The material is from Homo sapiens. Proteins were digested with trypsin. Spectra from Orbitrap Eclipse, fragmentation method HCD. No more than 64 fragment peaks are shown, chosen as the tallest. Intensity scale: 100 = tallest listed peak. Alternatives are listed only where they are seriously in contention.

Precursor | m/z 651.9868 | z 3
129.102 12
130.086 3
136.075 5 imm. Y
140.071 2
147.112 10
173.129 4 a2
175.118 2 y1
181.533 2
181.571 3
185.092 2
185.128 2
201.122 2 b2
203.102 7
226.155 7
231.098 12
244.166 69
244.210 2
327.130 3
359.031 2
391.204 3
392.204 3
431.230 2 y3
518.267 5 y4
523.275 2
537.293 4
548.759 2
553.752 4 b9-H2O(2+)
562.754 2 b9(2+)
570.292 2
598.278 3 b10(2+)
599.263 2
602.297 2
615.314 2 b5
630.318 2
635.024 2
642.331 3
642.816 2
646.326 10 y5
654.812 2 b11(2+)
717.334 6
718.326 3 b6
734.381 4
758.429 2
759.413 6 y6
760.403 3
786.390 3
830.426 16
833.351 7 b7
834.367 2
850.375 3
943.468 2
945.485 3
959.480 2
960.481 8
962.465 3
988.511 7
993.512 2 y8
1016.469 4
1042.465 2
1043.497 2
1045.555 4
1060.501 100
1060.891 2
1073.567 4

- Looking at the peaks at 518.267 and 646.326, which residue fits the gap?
  Observed difference: 128.059. Matching residue: glutamine (Q). Residue mass: 128.059.

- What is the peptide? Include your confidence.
  1) ISREECDKYALQSQQR | 0.99

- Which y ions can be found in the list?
  y1, y3, y4, y5, y6 and y8.

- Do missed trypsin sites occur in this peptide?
  2, C-terminal to R3 and K8.

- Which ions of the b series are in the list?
  b2, b5, b6, b7, b9, b10 and b11.

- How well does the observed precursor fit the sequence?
  Theoretical m/z = 651.9864, thus error = +0.6 ppm.